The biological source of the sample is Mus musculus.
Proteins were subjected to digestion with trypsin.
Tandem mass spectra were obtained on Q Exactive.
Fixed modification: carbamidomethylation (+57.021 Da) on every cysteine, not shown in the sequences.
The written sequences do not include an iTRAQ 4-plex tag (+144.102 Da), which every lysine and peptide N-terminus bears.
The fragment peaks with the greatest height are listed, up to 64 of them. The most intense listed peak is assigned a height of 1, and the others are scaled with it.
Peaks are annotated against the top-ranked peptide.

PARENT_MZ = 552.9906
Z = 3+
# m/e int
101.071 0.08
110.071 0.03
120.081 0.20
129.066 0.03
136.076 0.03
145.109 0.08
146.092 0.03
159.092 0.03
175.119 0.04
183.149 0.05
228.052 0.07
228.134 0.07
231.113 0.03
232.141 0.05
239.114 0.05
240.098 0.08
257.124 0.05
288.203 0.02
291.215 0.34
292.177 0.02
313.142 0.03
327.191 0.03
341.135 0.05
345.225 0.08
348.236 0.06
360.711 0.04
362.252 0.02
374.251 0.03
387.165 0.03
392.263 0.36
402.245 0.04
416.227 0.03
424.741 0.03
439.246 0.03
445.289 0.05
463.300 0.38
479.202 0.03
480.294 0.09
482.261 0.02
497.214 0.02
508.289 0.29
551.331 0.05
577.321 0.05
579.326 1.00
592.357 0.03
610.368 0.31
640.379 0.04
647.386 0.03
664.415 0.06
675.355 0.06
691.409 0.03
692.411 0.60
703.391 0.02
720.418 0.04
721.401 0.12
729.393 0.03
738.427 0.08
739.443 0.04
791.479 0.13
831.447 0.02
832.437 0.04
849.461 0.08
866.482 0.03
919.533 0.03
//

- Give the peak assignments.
  291.215 -> y1, 392.263 -> y2, 463.300 -> y3, 610.368 -> y4, 738.427 -> y5, 866.482 -> y6, 232.141 -> b1, 345.225 -> b2, 508.289 -> b3, 579.326 -> b4, 692.411 -> b5, 791.479 -> b6, 919.533 -> b7, 374.251 -> y2-H2O, 445.289 -> y3-H2O, 592.357 -> y4-H2O, 720.418 -> y5-H2O, 721.401 -> y5-NH3, 360.711 -> y5-H2O++, 849.461 -> y6-NH3, 424.741 -> y6-H2O++, 480.294 -> a3, 551.331 -> a4, 664.415 -> a5, 228.134 -> internal VQ, 257.124 -> internal QQ, 101.071 -> immonium Q, 120.081 -> immonium F, 136.076 -> immonium Y, 145.109 -> whole tag

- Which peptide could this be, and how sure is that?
  1. SLYALVQQFATK, probability 99%

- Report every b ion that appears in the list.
  b1, b2, b3, b4, b5, b6 and b7.

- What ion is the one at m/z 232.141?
  m/z 232.141 represents b1, namely the first residue (S), charge 1+.

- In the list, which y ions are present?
  y1, y2, y3, y4, y5 and y6.

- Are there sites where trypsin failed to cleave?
  No missed sites.